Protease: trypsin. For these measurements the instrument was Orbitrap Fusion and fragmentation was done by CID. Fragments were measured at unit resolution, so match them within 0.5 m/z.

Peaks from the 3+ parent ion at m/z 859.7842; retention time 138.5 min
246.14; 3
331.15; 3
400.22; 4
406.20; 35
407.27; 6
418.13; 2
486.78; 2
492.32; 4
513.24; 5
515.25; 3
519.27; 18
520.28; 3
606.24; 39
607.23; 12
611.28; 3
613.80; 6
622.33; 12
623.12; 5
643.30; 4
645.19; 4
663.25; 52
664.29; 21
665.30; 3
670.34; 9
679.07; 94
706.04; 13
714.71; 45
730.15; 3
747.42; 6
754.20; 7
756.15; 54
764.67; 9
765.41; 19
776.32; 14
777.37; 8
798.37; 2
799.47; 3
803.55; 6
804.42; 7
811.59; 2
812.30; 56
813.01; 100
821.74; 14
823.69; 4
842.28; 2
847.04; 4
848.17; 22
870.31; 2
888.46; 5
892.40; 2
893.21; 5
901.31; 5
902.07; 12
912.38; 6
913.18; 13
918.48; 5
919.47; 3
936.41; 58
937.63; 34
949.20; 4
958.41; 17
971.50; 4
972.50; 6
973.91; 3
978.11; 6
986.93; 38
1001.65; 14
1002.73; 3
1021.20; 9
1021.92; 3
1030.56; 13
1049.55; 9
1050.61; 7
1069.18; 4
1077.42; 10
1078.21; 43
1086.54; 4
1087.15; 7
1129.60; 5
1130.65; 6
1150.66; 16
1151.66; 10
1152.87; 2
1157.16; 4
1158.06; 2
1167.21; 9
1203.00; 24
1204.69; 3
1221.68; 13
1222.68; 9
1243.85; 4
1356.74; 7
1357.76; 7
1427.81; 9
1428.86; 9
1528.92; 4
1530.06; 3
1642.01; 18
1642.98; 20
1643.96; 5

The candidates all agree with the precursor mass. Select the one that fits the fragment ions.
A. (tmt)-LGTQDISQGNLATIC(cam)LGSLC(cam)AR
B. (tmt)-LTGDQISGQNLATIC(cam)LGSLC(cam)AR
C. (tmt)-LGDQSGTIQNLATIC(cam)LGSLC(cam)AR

(tmt)-LGDQSGTIQNLATIC(cam)LGSLC(cam)AR, option C. b and y ion matches: 18 for A, 18 for B and 23 for C.

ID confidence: almost certain, 99%
Matched peaks: y(2) +AR = 246.14, y(3) +C(cam) = 406.20, y(4) +L = 519.27, y(5) +S = 606.24, y(6) +G = 663.25, y(7) +L = 776.32, y(8) +C(cam) = 936.41, y(9) +I = 1049.55, y(10) +T = 1150.66, y(11) +A = 1221.68, y(11)^2+ = 611.28, b(2) +(tmt)-LG = 400.22, b(3) +D = 515.25, b(4) +Q = 643.30, b(7) +SGT = 888.46, b(8) +I = 1001.65, b(9) +Q = 1129.60, b(10)^2+ +N = 622.33, b(11) +L = 1356.74, b(11)^2+ = 679.07, b(12) +A = 1427.81, b(12)^2+ = 714.71, b(13) +T = 1528.92, b(13)^2+ = 765.41, b(14) +I = 1642.01, b(14)^2+ = 821.74, b(16)^2+ +C(cam)L = 958.41, b(17)^2+ +G = 986.93, b(19)^2+ +SL = 1086.54, y(8)-H2O = 918.48, b(13)-H2O^2+ = 756.15, b(14)-H2O^2+ = 812.30, b(18)-H2O^2+ = 1021.20, b(11)-H2O^2+ or b(11)-NH3^2+ = 670.34, y(3) iso1 = 407.27, y(4) iso1 = 520.28, y(5) iso1 = 607.23, y(6) iso1 = 664.29, y(7) iso1 = 777.37, b(8) iso1 = 1002.73, y(9) iso1 = 1050.61, y(10) iso1 = 1151.66, y(11) iso1 = 1222.68, b(11) iso1 = 1357.76, b(12) iso1 = 1428.86, b(13) iso1 = 1530.06, b(14) iso1 = 1642.98